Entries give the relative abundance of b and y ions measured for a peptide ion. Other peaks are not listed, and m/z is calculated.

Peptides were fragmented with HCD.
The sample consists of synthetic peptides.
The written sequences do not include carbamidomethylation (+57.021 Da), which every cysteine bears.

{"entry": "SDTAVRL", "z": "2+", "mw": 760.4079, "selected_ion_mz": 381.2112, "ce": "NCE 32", "peak_list": [[132.102, 7, "y1"], [203.066, 33, "b2"], [288.203, 9, "y2"], [304.114, 7, "b3"], [387.271, 49, "y3"], [458.309, 67, "y4"], [559.356, 100, "y5"], [674.383, 17, "y6"]]}

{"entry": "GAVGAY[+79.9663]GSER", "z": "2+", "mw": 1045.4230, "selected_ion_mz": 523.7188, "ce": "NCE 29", "peak_list": [[129.066, 4, "b2"], [175.119, 11, "y1"], [228.134, 12, "b3"], [285.156, 2, "b4"], [356.193, 1, "b5"], [381.645, 9, "y6++"], [410.155, 36, "y7++"], [448.215, 12, "y4"], [459.689, 44, "y8++"], [599.223, 1, "b6"], [691.245, 23, "y5"], [762.282, 17, "y6"], [819.303, 100, "y7"], [918.372, 7, "y8"]]}

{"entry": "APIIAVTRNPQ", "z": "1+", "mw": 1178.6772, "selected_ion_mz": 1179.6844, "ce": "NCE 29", "peak_list": [[147.076, 5, "y1"], [244.129, 17, "y2"], [358.172, 8, "y3"], [395.265, 18, "b4"], [466.302, 22, "b5"], [514.273, 9, "y4"], [565.371, 28, "b6"], [615.321, 12, "y5"], [666.419, 10, "b7"], [822.520, 69, "b8"], [936.562, 100, "b9"], [1033.615, 17, "b10"]]}

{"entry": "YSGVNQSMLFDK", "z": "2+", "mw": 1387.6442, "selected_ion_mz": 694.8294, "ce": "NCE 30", "peak_list": [[147.113, 12, "y1"], [251.103, 34, "b2"], [262.140, 29, "y2"], [308.124, 25, "b3"], [407.193, 9, "b4"], [409.208, 35, "y3"], [491.737, 6, "y8++"], [521.235, 5, "b5"], [522.292, 24, "y4"], [541.271, 2, "y9++"], [569.782, 2, "y10++"], [613.298, 7, "y11++"], [649.294, 3, "b6"], [653.333, 16, "y5"], [740.365, 49, "y6"], [867.367, 2, "b8"], [868.423, 22, "y7"], [980.451, 2, "b9"], [982.466, 100, "y8"], [1081.535, 11, "y9"], [1138.556, 54, "y10"], [1225.588, 28, "y11"]]}

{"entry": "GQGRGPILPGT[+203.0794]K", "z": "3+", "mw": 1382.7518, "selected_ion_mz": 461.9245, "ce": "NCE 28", "peak_list": [[147.113, 18, "y1"], [226.124, 3, "y2++"], [303.161, 2, "y4++"], [333.688, 6, "b7++"], [390.230, 3, "b8++"], [399.210, 4, "b4"], [456.231, 2, "b5"], [605.314, 13, "y4"], [666.368, 49, "b7"], [779.452, 100, "b8"], [933.526, 4, "b10"]]}

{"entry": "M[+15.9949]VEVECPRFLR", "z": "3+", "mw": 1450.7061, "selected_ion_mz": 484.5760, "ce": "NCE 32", "peak_list": [[175.119, 12, "y1"], [247.111, 5, "b2"], [288.203, 1, "y2"], [344.716, 5, "y5++"], [376.154, 4, "b3"], [424.732, 21, "y6++"], [435.271, 4, "y3"], [489.253, 21, "y7++"], [538.787, 45, "y8++"], [603.308, 100, "y9++"], [652.843, 24, "y10++"]]}

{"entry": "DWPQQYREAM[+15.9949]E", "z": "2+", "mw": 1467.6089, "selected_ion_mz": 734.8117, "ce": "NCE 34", "peak_list": [[148.060, 10, "y1"], [295.096, 20, "y2"], [302.114, 31, "b2"], [366.133, 3, "y3"], [399.166, 1, "b3"], [471.703, 1, "y7++"], [527.225, 8, "b4"], [535.732, 4, "y8++"], [584.259, 100, "y9++"], [651.277, 15, "y5"], [814.340, 32, "y6"], [942.399, 49, "y7"], [974.448, 4, "b7"], [1070.457, 25, "y8"], [1167.510, 44, "y9"], [1174.528, 3, "b9"]]}

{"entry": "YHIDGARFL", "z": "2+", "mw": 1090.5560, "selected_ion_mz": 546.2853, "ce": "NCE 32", "peak_list": [[132.102, 1, "y1"], [279.170, 1, "y2"], [301.130, 100, "b2"], [407.204, 2, "b7++"], [414.214, 15, "b3"], [464.754, 61, "y8++"], [480.738, 1, "b8++"], [506.309, 1, "y4"], [529.241, 3, "b4"], [563.330, 47, "y5"], [678.357, 65, "y6"], [791.441, 98, "y7"], [928.500, 3, "y8"]]}

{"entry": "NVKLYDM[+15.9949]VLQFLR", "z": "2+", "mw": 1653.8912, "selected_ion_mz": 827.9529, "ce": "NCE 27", "peak_list": [[175.119, 19, "y1"], [288.203, 17, "y2"], [342.214, 50, "b3"], [435.271, 34, "y3"], [455.298, 16, "b4"], [563.330, 29, "y4"], [618.361, 19, "b5"], [676.414, 18, "y5"], [684.355, 13, "b11++"], [733.388, 12, "b6"], [770.931, 16, "y12++"], [922.518, 18, "y7"], [979.492, 11, "b8"], [1037.545, 45, "y8"], [1200.608, 68, "y9"], [1313.692, 100, "y10"]]}

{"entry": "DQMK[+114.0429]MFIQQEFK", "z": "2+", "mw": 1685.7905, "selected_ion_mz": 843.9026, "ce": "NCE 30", "peak_list": [[147.113, 14, "y1"], [244.093, 76, "b2"], [294.181, 26, "y2"], [375.133, 10, "b3"], [423.224, 12, "y3"], [551.282, 18, "y4"], [617.271, 16, "b4"], [656.840, 16, "y9++"], [679.341, 40, "y5"], [722.360, 29, "y10++"], [748.312, 6, "b5"], [792.425, 31, "y6"], [895.380, 5, "b6"], [939.493, 75, "y7"], [1008.464, 8, "b7"], [1070.534, 100, "y8"], [1312.672, 35, "y9"]]}

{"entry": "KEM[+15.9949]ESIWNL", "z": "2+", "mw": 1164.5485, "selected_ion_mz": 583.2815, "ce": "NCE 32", "peak_list": [[132.102, 30, "y1"], [246.145, 35, "y2"], [258.145, 4, "b2"], [405.180, 7, "b3"], [432.224, 5, "y3"], [460.713, 4, "b7++"], [517.734, 4, "b8++"], [534.223, 13, "b4"], [621.255, 24, "b5"], [734.339, 100, "b6"], [920.418, 31, "b7"], [1034.461, 16, "b8"]]}

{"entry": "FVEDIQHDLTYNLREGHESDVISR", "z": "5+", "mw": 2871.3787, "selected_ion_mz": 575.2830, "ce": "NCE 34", "peak_list": [[175.119, 24, "y1"], [247.144, 36, "b2"], [262.151, 30, "y2"], [375.235, 63, "y3"], [376.187, 3, "b3"], [471.736, 4, "y8++"], [474.303, 73, "y4"], [491.214, 5, "b4"], [549.267, 3, "b9++"], [558.945, 6, "y14+++"], [564.768, 3, "y10++"], [589.330, 54, "y5"], [592.627, 22, "y15+++"], [625.307, 16, "b15+++"], [630.322, 6, "y16+++"], [642.818, 9, "y11++"], [644.315, 5, "b16+++"], [668.664, 14, "y17+++"], [676.362, 100, "y6"], [699.360, 13, "y12++"], [714.351, 67, "y18+++"], [756.382, 36, "y13++"], [757.037, 3, "y19+++"], [794.731, 5, "y20+++"], [800.368, 2, "b20+++"], [805.405, 42, "y7"], [833.074, 14, "y21+++"], [833.391, 23, "b21+++"], [837.913, 40, "y14++"], [871.086, 4, "b22+++"], [876.088, 10, "y22+++"], [888.437, 42, "y15++"], [937.458, 2, "b15++"], [944.979, 26, "y16++"], [999.485, 5, "y9"], [1002.493, 39, "y17++"], [1071.022, 12, "y18++"], [1128.528, 3, "y10"], [1135.051, 3, "y19++"]]}